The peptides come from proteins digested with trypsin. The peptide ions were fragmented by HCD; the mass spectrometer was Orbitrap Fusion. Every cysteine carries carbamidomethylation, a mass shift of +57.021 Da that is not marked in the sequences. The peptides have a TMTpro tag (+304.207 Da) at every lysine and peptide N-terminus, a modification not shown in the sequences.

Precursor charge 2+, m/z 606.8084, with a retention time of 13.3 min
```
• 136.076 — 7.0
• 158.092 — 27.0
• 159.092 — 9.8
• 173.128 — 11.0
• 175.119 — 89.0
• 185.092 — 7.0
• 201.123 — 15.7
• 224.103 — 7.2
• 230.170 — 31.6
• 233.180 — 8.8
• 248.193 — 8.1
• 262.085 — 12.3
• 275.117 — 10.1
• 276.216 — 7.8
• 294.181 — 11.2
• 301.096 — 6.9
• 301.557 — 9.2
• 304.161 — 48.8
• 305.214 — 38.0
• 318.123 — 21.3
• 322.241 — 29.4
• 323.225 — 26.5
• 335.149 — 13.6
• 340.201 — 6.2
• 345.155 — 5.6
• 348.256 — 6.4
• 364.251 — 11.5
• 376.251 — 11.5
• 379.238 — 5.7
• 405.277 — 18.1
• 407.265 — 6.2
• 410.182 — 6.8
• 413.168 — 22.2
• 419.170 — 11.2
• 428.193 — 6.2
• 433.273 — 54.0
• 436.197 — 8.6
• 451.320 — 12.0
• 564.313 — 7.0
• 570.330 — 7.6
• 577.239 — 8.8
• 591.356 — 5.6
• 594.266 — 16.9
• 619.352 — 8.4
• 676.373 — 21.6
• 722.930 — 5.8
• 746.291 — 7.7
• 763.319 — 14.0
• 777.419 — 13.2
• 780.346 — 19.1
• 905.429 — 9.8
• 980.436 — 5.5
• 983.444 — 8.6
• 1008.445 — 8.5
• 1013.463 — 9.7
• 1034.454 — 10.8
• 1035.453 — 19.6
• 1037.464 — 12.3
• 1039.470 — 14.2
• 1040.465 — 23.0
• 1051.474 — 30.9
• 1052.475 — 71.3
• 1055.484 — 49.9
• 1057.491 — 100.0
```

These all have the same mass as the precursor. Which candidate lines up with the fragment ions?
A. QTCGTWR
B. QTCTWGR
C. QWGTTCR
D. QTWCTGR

Selected: C, QWGTTCR.

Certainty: 98%
Ions assigned: 175.12: y1 | 335.15: y2 | 436.20: y3 | 594.27: y5 | 780.35: y6 | 433.27: b1 | 619.35: b2 | 676.37: b3 | 777.42: b4 | 158.09: y1-NH3 | 318.12: y2-NH3 | 419.17: y3-NH3 | 577.24: y5-NH3 | 763.32: y6-NH3 | 405.28: a1 | 591.36: a2 | 345.16: WGT internal | 159.09: immonium W | 305.21: whole tag